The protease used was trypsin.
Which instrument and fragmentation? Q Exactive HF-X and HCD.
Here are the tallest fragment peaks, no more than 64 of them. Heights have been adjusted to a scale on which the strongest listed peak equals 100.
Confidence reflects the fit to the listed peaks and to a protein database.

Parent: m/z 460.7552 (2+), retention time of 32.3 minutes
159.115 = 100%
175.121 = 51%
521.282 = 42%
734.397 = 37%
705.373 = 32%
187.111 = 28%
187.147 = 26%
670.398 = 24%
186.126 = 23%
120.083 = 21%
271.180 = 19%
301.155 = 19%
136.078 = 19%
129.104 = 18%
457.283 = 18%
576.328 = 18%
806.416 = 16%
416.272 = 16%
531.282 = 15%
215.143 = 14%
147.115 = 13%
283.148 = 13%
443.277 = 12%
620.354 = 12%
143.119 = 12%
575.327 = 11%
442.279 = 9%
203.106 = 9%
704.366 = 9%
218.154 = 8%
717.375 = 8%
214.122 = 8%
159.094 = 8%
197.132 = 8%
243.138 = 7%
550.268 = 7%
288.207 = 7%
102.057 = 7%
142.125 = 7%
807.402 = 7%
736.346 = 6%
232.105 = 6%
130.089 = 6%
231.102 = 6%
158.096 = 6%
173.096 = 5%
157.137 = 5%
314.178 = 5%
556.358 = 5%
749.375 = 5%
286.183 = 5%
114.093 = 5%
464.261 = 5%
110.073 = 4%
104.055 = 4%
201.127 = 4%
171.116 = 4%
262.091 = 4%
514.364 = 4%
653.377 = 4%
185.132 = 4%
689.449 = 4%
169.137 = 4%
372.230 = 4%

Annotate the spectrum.
147.115 y1 +K, 464.261 y4 +GM(+15.99)L, 521.282 y5 +G, 620.354 y6 +V, 734.397 y7 +N, 187.111 b2 +SV, 301.155 b3 +N, 129.104 y1-18, 130.089 y1-17, 457.283 y5-64, 670.398 y7-64, 717.375 y7-17, 283.148 b3-18, 159.115 a2, 214.122 int VGG, 262.091 int GGM(+15.99), 104.055 immonium M

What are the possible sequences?
  SVNVGGM(+15.99)LK, confident, 99%

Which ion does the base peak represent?
The ion a2 accounts for m/z 159.115: the first 2 residues (SV), charge 1+, minus CO.

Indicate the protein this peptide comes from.
YtxH domain-containing protein (CNY62_03310, A0A1D2LPN1, Brochothrix thermosphacta), residues 40 to 48; number of other genes with the same peptide: 1.

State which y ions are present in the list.
y1, y4, y5, y6 and y7.

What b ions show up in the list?
b2 and b3.